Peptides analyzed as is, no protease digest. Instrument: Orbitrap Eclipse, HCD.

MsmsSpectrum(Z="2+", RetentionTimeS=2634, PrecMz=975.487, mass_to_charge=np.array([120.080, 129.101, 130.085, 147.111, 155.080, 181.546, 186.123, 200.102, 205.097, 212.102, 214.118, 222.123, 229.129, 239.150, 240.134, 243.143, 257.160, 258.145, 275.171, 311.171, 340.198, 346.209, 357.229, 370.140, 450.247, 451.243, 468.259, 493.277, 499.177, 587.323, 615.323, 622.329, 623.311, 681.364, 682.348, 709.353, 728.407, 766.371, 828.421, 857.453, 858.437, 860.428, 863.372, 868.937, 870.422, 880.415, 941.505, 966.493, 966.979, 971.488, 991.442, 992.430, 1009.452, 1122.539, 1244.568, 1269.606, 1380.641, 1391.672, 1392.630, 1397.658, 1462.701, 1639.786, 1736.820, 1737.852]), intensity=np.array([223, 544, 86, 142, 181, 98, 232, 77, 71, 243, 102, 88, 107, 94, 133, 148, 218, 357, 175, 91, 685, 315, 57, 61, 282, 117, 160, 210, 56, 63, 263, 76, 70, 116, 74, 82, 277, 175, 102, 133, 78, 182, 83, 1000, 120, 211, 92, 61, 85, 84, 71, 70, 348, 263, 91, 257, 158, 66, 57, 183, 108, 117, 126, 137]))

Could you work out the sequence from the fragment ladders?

Precursor neutral mass is 1948.959 Da (m/z 975.487, charge state 2+).

y ladder as read from the C-terminus, with water plus a proton (19.018) as the base:
y1 147.111: +128.093 = K
y2 275.171: +128.060 = Q
y3 346.209: +71.038 = A
y4 493.277: +147.068 = F
y5 622.329: +129.052 = E
y6 709.353: +87.024 = S
y7 766.371: +57.018 = G
y8 880.415: +114.044 = N
y9 1009.452: +129.037 = E
y10 1122.539: +113.087 = L/I
y11 1269.606: +147.067 = F
y12 1397.658: +128.052 = Q
y? 1639.786: +242.128 = a gap, perhaps E + L/I, or K + N
Step from the last y ion to MH+: 310.18 = an unread stretch

Stepping through the b ions from the N-terminus, beginning from a proton (1.007):
b? 214.118: +213.111 = a gap, perhaps G + R, or N + V
b? 311.171: +97.053 = P
b? 681.364: +370.193 = an unread stretch
b? 828.421: +147.057 = F
b? 941.505: +113.084 = L/I

What the steps support is (213.111 Da)P(242.128 Da)QFLENGSEFAQK; they leave the rest open. Any L could be I.

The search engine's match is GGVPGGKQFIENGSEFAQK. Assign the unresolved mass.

GGV accounts for the 213.111 gap (calc. 213.111).
GGK accounts for the 242.128 gap (calc. 242.138).
The whole peptide comes to 1948.964 Da, against 1948.959 measured.

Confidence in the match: almost certain
Explained peaks: 120.080 [immonium F], 129.101 [y1-H2O+], 130.085 [y1-NH3+], 147.111 [y1+], 155.080 [internal PG], 186.123 [a3+], 200.102 [internal AQ], 212.102 [internal PGG], 214.118 [b3+], 243.143 [internal GGK], 257.160 [y2-H2O+], 258.145 [y2-NH3+], 275.171 [y2+], 311.171 [b4+], 340.198 [internal PGGK], 346.209 [y3+], 493.277 [y4+], 615.323 [internal PGGKQF], 622.329 [y5+], 681.364 [b8+], 709.353 [y6+], 766.371 [y7+], 828.421 [b9+], 860.428 [y16-NH3++], 868.937 [y16++], 880.415 [y8+], 941.505 [b10+], 966.493 [precursor-H2O++], 966.979 [precursor-NH3++], 991.442 [y9-H2O+], 992.430 [y9-NH3+], 1009.452 [y9+], 1122.539 [y10+], 1269.606 [y11+], 1380.641 [y12-NH3+], 1397.658 [y12+], 1639.786 [y15+]